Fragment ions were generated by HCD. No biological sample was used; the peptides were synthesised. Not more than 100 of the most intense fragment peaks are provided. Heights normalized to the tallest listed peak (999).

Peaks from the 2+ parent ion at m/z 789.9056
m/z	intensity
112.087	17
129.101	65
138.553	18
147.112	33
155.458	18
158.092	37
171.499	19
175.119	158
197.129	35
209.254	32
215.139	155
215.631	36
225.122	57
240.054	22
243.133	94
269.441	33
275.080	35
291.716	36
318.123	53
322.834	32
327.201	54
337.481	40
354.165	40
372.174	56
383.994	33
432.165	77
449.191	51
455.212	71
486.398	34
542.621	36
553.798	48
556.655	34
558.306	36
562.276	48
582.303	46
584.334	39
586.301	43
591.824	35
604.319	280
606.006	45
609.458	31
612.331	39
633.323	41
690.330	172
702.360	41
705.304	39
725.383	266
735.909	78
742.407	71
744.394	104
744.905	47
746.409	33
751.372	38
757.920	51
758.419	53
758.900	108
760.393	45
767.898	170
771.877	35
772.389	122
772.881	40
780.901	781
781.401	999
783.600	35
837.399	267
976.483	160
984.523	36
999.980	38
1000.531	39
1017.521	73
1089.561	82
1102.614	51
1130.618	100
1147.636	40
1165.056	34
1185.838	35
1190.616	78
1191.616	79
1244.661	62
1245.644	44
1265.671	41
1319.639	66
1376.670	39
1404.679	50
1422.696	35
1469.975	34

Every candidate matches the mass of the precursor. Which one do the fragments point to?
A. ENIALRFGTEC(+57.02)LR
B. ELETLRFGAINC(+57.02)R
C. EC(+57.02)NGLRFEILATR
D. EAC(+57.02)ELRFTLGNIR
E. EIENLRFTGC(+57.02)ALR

Answer B: ELETLRFGAINC(+57.02)R.

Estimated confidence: 99%
Labelled peaks: 112.087 (imm R-NH3), 158.092 (y1-NH3), 175.119 (y1), 215.139 (a2), 225.122 (b2-H2O), 243.133 (b2), 275.080 (int NC(+57.02)), 318.123 (y2-NH3), 354.165 (b3-H2O), 372.174 (b3), 432.165 (y3-NH3), 449.191 (y3), 455.212 (b4-H2O), 553.798 (y9 2+), 562.276 (y4), 586.301 (b5), 604.319 (y10 2+), 690.330 (y6), 725.383 (y12 2+), 742.407 (b6), 780.901 (parent-H2O 2+), 781.401 (parent-NH3 2+), 837.399 (y7), 976.483 (y8-NH3), 1017.521 (b9), 1089.561 (y9-NH3), 1130.618 (b10), 1190.616 (y10-NH3), 1191.616 (y10-NH3 13C), 1244.661 (b11), 1319.639 (y11-NH3), 1404.679 (b12)